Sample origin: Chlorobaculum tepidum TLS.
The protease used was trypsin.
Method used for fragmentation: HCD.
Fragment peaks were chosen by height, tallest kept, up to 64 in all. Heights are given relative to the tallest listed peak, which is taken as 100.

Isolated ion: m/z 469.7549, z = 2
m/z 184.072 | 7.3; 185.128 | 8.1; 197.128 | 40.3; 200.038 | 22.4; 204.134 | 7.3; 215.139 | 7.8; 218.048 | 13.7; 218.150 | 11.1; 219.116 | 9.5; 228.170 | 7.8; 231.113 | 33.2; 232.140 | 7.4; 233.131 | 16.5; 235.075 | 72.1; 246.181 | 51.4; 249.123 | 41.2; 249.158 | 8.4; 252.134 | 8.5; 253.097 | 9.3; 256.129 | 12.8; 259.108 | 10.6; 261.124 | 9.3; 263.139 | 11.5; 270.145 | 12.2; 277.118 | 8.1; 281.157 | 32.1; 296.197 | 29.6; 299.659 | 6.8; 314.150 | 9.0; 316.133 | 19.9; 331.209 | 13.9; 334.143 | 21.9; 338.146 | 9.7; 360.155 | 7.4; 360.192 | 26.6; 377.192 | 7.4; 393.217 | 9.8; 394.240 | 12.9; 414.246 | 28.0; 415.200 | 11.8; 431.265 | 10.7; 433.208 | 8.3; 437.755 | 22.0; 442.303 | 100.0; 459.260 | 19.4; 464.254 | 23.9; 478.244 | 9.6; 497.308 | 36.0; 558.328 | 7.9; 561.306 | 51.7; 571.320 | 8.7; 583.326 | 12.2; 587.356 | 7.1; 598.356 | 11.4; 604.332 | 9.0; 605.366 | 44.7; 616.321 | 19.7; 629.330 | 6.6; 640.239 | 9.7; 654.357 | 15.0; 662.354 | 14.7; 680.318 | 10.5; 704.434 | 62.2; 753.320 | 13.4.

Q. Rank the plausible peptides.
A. SM[Oxidation]VYPVVK [very high, 99%]

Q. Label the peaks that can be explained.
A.
y2-H2O	228.17
b2	235.08
y2	246.18
b3-CH4SO	270.15
internal PVV	296.20
b3-H2O	316.13
b3	334.14
internal VYP	360.19
b4-CH4SO	433.21
prec-CH4SO++	437.76
y4	442.30
internal VYPV	459.26
y5	605.37
b6-CH4SO	629.33
y6	704.43